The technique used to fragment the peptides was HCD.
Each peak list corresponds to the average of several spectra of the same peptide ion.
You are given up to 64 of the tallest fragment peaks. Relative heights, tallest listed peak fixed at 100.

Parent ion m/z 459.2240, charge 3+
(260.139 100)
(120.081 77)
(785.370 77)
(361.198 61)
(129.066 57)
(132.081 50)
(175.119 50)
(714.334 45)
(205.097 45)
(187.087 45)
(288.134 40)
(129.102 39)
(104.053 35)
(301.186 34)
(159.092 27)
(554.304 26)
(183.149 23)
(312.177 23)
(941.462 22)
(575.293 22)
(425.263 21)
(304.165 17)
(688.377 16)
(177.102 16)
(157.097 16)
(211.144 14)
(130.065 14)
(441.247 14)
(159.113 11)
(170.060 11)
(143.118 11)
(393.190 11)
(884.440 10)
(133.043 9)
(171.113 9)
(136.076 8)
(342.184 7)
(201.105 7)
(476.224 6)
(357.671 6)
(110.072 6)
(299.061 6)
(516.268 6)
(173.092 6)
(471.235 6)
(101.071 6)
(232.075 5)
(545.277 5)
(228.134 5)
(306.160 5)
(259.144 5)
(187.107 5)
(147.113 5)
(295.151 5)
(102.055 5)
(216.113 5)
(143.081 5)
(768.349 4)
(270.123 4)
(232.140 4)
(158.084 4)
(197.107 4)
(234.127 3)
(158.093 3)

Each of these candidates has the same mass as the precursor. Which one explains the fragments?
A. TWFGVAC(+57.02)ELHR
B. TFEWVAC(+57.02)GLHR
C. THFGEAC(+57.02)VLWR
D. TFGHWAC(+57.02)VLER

Candidate A: TWFGVAC(+57.02)ELHR. A count of matched b and y ions gives 12 for A, 3 for B, 2 for C and 2 for D.

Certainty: 99%
Fragment matches:
- 102.055: immonium E
- 110.072: immonium H
- 120.081: immonium F
- 129.102: internal-GV-CO
- 133.043: immonium C(cam)
- 143.118: internal-VA-CO
- 157.097: internal-GV
- 158.093: y1-NH3
- 159.092: immonium W
- 171.113: internal-VA
- 175.119: y1
- 177.102: internal-FG-CO
- 205.097: internal-FG
- 228.134: internal-GVA
- 232.075: internal-AC(+57.02)
- 260.139: a2
- 270.123: b2-H2O
- 288.134: b2
- 295.151: y2-NH3
- 304.165: internal-FGV
- 312.177: y2
- 357.671: y5 2+
- 393.190: y6 2+
- 425.263: y3
- 471.235: y8 2+
- 554.304: y4
- 714.334: y5
- 768.349: y6-NH3
- 785.370: y6
- 884.440: y7
- 941.462: y8